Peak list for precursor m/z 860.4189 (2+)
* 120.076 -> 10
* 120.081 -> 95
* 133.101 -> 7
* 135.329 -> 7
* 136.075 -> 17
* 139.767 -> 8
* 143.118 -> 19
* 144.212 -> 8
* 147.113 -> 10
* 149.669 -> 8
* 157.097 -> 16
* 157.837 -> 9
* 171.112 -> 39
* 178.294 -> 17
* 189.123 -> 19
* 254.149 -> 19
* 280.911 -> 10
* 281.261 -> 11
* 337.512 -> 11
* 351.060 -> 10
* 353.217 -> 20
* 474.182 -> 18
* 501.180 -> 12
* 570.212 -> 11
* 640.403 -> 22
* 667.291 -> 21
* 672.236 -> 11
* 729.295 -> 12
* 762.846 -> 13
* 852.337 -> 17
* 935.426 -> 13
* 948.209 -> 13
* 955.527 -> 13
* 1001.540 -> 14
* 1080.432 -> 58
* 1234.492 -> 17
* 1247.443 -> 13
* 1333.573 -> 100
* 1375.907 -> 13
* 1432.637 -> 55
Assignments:
| m/z | ion |
|---|---|
| 189.123 | y2 |
| 640.403 | y7 |
| 955.527 | y10 |
| 852.337 | b8 |
| 1080.432 | b10 |
| 1333.573 | b13 |
| 1432.637 | b14 |
| 171.112 | y2-H2O |
| 474.182 | b5-H2O |
| 254.149 | PGV internal |
| 353.217 | PGVV internal |
Potential peptides:
#1 DTSSTLC(cam)SPMPGVVVAV: 90%
Modifications: carbamidomethylation on C7
Chemical formula: C72H122N18O26S2
Error: +0.8 ppm
Bond coverage: 6 of 16
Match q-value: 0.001
Protein: Propionyl-CoA carboxylase alpha chain, mitochondrial (Pcca, Q91ZA3)
Species: Mus musculus
Measured neutral mass: 1718.823 Da
Termini: one end was not made by the enzyme
Order not fixed by the main ion series: D1-C7, P9-M10, P11-V13, A16-V17

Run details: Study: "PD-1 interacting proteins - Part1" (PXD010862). The sample derives from Mus musculus. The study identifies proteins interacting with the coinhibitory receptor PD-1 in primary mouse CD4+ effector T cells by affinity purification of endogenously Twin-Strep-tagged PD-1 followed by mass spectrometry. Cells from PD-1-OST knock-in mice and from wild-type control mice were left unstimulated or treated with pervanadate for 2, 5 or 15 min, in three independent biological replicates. Recorded for this sample: material: CD4+ effector T cells; extract: Strep-Tactin affinity purification of PD-1 complexes. The enzyme used for digestion was trypsin. The data come from Orbitrap Fusion Lumos. Charge deconvolution was applied to those fragments whose charge was readable.